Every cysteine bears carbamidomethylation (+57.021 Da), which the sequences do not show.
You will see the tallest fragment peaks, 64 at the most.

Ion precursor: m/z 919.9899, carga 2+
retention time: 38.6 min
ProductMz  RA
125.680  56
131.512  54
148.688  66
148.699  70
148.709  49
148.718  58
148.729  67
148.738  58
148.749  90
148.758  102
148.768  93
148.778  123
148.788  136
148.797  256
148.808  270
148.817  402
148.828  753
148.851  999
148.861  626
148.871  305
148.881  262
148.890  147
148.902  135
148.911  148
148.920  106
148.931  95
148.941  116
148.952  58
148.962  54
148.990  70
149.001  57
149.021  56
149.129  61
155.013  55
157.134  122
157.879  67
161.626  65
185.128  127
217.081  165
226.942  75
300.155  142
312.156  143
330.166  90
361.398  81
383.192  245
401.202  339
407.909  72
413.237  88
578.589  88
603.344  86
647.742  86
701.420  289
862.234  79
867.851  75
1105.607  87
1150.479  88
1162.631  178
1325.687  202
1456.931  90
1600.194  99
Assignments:
701.42 → y6
1105.61 → y10
1162.63 → y11
1325.69 → y12
185.13 → b2
300.16 → b3
401.20 → b4
383.19 → b4-H2O
157.13 → a2
Proposed sequence: ALDTIYGTTTTPSELKK (prob. 90%)
Mods: none
Error: -1.1 ppm
Matched intensity: 19%
Measured neutral mass: 1837.965 Da
Residues the ladder does not order: A1-L2, P12-K17

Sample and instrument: The sample material stems from Verticillium dahliae. Sample details: strain: Vd592; material: mycelium. The proteins had been digested by trypsin. Instrument: Q Exactive, HCD.